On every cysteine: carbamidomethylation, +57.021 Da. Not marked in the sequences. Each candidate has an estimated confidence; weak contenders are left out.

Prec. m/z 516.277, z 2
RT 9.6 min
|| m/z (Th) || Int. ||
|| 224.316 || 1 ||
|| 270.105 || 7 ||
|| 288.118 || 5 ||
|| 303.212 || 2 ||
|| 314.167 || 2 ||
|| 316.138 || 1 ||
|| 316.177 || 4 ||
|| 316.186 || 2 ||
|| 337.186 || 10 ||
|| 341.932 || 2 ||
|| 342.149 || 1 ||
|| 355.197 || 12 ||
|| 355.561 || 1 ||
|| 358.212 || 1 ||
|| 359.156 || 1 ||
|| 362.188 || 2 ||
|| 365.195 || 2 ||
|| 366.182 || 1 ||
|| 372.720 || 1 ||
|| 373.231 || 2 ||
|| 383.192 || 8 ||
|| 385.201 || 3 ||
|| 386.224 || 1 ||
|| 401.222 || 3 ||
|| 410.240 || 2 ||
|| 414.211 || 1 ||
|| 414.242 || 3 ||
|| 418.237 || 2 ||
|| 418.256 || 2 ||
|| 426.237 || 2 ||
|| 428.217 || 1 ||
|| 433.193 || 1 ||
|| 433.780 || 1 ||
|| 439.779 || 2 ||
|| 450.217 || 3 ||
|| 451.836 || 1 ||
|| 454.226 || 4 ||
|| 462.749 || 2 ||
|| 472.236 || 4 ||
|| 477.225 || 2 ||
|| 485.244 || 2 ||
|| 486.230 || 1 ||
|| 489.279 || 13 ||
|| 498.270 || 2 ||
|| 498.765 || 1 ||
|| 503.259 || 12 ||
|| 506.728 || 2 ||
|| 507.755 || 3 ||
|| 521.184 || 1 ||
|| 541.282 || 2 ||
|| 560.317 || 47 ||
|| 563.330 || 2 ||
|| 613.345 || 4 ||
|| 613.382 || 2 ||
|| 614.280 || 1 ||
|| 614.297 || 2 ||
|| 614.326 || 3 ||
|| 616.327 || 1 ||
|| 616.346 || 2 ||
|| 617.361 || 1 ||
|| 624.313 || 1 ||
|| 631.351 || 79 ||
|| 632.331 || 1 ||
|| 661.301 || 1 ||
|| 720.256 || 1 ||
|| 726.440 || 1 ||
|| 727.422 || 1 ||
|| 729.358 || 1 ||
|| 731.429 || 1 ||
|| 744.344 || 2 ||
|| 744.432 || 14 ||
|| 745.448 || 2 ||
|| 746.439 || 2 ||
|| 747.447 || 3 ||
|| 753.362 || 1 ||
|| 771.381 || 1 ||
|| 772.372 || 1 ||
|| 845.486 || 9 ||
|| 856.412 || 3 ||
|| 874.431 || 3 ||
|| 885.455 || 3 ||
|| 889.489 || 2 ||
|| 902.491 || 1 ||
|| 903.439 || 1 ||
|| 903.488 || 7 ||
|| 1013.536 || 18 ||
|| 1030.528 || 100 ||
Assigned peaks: 303.21 (y2), 418.24 (y3), 489.28 (y4), 560.32 (y5), 631.35 (y6), 316.18 (y6^2), 744.43 (y7), 372.72 (y7^2), 845.49 (y8), 902.49 (y9), 288.12 (b3), 472.24 (b5), 614.33 (b7), 885.46 (b9), 613.35 (y6-18), 727.42 (y7-17), 414.24 (y8-18^2), 270.11 (b3-18), 383.19 (b4-18), 454.23 (b5-18), 507.76 (p-17^2), 414.21 (int. AADR)
Interpretation: EGTIAAADRK (very strong, 99%)
Monoisotopic mass: 1030.5407 Da
Matched intensity: 46%
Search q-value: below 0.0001
From protein: Pentapeptide repeat protein (CCNA_02343, A0A0H3C8U2)
Position in protein: 123-132
Species: Caulobacter vibrioides

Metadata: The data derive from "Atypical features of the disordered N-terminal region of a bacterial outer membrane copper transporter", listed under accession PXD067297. In terms of species, the sample is from Caulobacter vibrioides NA1000. The proteins underwent trypsin digestion. Data were collected on timsTOF Pro.